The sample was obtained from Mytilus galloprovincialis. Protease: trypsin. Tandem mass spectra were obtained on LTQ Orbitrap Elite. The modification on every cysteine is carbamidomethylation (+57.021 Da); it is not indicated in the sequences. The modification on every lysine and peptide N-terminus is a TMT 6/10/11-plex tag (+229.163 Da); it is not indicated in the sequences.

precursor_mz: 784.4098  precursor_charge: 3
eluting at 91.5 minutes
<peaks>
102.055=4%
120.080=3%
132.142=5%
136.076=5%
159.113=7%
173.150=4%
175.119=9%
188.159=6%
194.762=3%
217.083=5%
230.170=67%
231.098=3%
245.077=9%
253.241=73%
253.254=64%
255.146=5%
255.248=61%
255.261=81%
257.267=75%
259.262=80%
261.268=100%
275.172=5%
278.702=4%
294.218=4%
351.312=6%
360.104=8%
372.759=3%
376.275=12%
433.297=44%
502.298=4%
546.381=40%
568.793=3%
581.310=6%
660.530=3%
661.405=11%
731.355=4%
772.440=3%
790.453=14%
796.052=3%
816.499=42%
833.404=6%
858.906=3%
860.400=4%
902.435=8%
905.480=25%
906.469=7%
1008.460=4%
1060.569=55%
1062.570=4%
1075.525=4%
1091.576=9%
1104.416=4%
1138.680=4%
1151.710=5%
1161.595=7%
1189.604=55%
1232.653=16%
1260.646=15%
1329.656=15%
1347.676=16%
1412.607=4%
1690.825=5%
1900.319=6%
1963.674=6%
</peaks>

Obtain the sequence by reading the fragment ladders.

The precursor at m/z 784.4098, charge 3+, has a neutral mass of 2350.208 Da.

y series, read from the C-terminus, starting from water plus a proton (19.018):
y1 376.275: +357.257 = K(+229.16)
y2 433.297: +57.022 = G
y3 546.381: +113.084 = L/I
y4 661.405: +115.024 = D
y5 790.453: +129.048 = E
y6 905.480: +115.027 = D
y? 1091.576: +186.096 = maybe W, or S + V; order not shown
What is left from the last y ion to MH+: 1259.64 = a gap of unknown composition

b-ion ladder, read starting at the N-terminus, from a single proton (1.007):
b? 816.499: +815.492 = a gap of unknown composition
b? 1060.569: +244.070 = maybe D + E, or M(+15.99) + P; order not shown
b? 1189.604: +129.035 = E
b? 1260.646: +71.042 = A
b? 1347.676: +87.030 = S
b? 1690.825: +343.149 = a gap of unknown composition

From b 1347.676, y 905.480 and the neutral mass: 99.07 = V

What the steps support is <815.492><244.070>EASVDEDLGK; they leave the rest open. L = Leu or Ile.

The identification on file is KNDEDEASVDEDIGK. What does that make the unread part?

815.492: [+229.1629]-K[+229.1629]ND, 815.491 by calculation
244.070: ED, 244.070 by calculation
The whole peptide comes to 2350.211 Da, against 2350.208 measured.

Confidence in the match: 0.99
Fragment matches: 102.055 imm E, 230.170 tag ion, 294.218 b1²⁺, 360.104 DED internal, 376.275 y1, 433.297 y2, 546.381 y3, 661.405 y4, 772.440 y5-H2O, 790.453 y5, 816.499 b3, 905.480 y6, 1060.569 b5, 1091.576 y8, 1189.604 b6, 1232.653 a7, 1260.646 b7, 1329.656 b8-H2O, 1347.676 b8, 1690.825 b11